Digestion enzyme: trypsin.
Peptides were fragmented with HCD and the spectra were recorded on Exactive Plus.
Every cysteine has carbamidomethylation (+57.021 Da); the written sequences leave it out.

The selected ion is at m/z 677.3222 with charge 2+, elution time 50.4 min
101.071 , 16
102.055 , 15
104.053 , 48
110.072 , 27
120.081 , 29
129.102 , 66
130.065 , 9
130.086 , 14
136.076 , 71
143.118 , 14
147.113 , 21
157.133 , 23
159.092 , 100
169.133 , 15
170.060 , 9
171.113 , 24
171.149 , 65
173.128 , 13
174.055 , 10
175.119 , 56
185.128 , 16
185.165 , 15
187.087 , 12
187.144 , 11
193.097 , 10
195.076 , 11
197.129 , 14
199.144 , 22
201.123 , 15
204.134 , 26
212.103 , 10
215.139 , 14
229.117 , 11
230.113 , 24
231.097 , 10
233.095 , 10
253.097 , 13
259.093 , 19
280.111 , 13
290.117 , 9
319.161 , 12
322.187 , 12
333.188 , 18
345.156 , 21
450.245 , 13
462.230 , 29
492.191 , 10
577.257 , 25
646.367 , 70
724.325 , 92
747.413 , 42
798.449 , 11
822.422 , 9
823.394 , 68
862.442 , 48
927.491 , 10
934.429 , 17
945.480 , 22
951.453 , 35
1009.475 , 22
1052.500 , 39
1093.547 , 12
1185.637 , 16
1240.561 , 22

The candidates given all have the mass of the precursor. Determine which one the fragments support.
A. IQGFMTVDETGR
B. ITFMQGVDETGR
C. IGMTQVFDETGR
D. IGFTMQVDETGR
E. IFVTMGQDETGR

Choice C (IGMTQVFDETGR).

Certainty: highly likely, 90%
Marked peaks:
175.12  y1
333.19  y3
462.23  y4
577.26  y5
724.33  y6
823.39  y7
951.45  y8
1052.50  y9
1240.56  y11
171.11  b2
934.43  y8-NH3
143.12  a2
290.12  int GMT
101.07  Imm-Q
102.06  Imm-E
104.05  Imm-M
120.08  Imm-F